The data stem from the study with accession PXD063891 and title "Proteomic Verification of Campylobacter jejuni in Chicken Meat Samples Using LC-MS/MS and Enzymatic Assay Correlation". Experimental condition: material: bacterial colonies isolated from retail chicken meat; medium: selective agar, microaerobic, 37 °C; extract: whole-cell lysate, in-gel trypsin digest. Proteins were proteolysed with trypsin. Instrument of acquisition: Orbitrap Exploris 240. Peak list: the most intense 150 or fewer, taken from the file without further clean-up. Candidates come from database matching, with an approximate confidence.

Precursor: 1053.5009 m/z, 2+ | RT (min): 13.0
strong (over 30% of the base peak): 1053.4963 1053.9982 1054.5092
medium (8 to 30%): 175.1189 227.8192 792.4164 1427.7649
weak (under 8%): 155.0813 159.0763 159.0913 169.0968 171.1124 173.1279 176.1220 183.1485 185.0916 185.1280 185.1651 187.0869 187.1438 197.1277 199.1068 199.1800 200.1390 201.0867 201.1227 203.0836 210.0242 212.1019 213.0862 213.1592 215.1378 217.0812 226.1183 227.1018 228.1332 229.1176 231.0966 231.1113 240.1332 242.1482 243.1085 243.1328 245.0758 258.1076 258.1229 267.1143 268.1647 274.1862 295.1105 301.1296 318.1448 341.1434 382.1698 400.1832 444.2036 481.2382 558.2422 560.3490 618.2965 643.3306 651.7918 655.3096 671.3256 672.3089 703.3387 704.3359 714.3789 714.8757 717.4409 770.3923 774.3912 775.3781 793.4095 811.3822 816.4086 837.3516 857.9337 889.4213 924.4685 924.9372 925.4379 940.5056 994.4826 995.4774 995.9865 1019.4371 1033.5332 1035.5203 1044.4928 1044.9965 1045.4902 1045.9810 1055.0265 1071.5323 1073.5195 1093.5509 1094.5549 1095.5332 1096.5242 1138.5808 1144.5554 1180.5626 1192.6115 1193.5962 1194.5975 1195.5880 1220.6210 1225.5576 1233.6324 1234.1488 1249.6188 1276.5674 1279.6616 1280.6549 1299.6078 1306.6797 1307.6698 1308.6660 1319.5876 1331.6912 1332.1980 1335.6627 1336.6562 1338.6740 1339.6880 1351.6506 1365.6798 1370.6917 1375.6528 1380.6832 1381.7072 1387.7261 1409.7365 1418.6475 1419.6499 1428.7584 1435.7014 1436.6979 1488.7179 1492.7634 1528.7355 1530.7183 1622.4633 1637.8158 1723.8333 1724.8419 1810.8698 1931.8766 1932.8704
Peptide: AWWNIVNWEDAGARFDR 90%
Modified residues: none; Calculated monoisotopic mass: 2104.9868 Da; Matched intensity: 49%; Cleavages seen: 7 of 16; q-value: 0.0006; Neutral mass: 2104.987 Da
Annotated peaks: imm W 159.0913, y1 175.1189, y1 13C 176.1220, b2 258.1229, b3 444.2036, b4 558.2422, a5 643.3306, b5 671.3256, y6-NH3 704.3359, b6 770.3923, y7-H2O 774.3912, y7-NH3 775.3781, y7 792.4164, y8-H2O 889.4213, y15(2+) 924.9372, y15(2+) 13C 925.4379, y9-NH3 1019.4371, precursor-H2O(2+) 1044.4928, precursor-NH3(2+) 1044.9965, precursor-NH3(2+) 13C 1045.4902, precursor(2+) 1053.4963, precursor(2+) 13C 1053.9982, precursor(2+) 13C2 1054.5092, y11-NH3 1319.5876, y12-NH3 1418.6475, y12-NH3 13C 1419.6499, y13-H2O 1530.7183, b16 1931.8766, b16 13C 1932.8704